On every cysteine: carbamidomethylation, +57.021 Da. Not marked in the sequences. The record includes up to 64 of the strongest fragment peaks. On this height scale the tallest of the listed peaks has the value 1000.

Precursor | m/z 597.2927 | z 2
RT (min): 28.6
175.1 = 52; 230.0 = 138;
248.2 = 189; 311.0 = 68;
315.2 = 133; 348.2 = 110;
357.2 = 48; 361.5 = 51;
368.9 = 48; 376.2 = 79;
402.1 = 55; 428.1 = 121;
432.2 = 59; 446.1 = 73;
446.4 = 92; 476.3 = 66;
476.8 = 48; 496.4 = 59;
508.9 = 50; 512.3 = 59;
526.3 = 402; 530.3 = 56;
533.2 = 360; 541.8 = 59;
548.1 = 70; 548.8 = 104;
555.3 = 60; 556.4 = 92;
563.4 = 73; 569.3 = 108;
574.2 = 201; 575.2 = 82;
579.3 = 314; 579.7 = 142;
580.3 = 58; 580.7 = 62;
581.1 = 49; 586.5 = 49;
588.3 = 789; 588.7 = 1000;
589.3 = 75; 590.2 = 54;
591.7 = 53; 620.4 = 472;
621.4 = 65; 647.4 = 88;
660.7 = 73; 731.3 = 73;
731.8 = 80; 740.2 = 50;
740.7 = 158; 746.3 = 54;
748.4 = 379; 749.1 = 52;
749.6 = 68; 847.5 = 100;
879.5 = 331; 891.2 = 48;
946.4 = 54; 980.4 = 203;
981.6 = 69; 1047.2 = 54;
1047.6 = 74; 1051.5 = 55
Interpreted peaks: y2 = 248.2; y4 = 476.3; y5 = 563.4; y6 = 620.4; y7 = 748.4; y8 = 879.5; y9 = 980.4; y10 = 1051.5; y10(2+) = 526.3; b4 = 315.2; b5 = 446.4; b6 = 574.2; b10 = 946.4; b11 = 1047.6; y7-NH3 = 731.3; b5-H2O = 428.1; b6-H2O = 556.4; precursor-H2O(2+) = 588.7; b6 isotope = 575.2; y6 isotope = 621.4; y9 isotope = 981.6
Peptide call: AAATMQGSDITK
Confidence: 0.99
Next best: n/a
Monoisotopic mass: 1192.5758 Da
Bonds covered: 9 of 11
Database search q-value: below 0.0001
Measured neutral mass: 1192.571 Da

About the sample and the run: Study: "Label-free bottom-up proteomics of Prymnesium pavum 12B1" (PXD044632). Organism(s): Prymnesium parvum. The proteins had been digested by trypsin. Acquired on Orbitrap Fusion with CID. Fragment tolerance: 0.5 m/z.